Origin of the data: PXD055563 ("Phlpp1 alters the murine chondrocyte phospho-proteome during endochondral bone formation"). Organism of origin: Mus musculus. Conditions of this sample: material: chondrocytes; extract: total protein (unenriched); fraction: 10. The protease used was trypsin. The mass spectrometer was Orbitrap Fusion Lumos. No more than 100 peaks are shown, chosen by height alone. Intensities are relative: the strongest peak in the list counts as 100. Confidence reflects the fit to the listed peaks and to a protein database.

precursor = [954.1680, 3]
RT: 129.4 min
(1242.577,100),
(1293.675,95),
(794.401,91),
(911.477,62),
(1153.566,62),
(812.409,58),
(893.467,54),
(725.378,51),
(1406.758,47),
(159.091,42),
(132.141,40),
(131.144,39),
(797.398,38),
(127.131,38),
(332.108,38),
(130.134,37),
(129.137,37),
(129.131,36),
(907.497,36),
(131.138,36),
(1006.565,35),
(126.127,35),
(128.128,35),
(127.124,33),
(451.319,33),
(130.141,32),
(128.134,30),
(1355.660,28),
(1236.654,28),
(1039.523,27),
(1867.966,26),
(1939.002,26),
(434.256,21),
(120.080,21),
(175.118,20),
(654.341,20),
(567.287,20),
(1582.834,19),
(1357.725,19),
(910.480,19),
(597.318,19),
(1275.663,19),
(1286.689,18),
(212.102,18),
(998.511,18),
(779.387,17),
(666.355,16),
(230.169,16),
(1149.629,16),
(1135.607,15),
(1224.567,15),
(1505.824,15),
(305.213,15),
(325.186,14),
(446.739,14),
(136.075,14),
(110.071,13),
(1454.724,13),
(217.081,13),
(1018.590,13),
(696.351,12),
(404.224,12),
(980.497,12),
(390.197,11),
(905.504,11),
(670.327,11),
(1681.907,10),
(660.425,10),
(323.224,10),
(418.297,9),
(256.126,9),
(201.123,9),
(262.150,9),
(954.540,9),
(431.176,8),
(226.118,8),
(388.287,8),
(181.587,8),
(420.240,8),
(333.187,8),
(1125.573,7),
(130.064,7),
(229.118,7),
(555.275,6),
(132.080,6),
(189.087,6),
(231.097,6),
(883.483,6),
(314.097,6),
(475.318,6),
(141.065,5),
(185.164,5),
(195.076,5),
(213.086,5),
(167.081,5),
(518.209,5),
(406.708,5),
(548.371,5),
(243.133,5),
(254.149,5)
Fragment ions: 126.127: reporter, 127.124: reporter, 127.131: reporter, 128.128: reporter, 128.134: reporter, 129.131: reporter, 129.137: reporter, 130.134: reporter, 130.141: reporter, 131.138: reporter, 131.144: reporter, 132.141: reporter, 136.075: immonium Y, 175.118: y1, 189.087: int(SE-CO), 201.123: int(DI-CO), 213.086: int(TE-H2O), 217.081: int(SE), 229.118: int(DI), 231.097: int(TE), 262.150: y2, 305.213: tag ion, 314.097: int(SED-H2O), 332.108: int(SED), 333.187: y3, 404.224: y4, 431.176: int(VSED), 434.256: b1, 567.287: y5, 597.318: b2, 654.341: b3, 666.355: y6, 725.378: b4, 812.409: b5, 883.483: a6, 893.467: b6-H2O, 907.497: y8, 911.477: b6, 980.497: b7-H2O, 998.511: b7, 1006.565: y9, 1135.607: y10, 1224.567: b9-H2O, 1236.654: y11, 1242.577: b9, 1275.663: y12-H2O, 1293.675: y12, 1355.660: b10, 1406.758: y13, 1454.724: b11, 1505.824: y14
Leading candidate: [TMTpro]-EYGASVSEDIVIGTEVLQVYAASR - 0.99
Modified residues: a TMTpro tag on the N-terminus | Elemental formula: C120[13C]7H203N29[15N]2O43 | Bond coverage: 21 of 23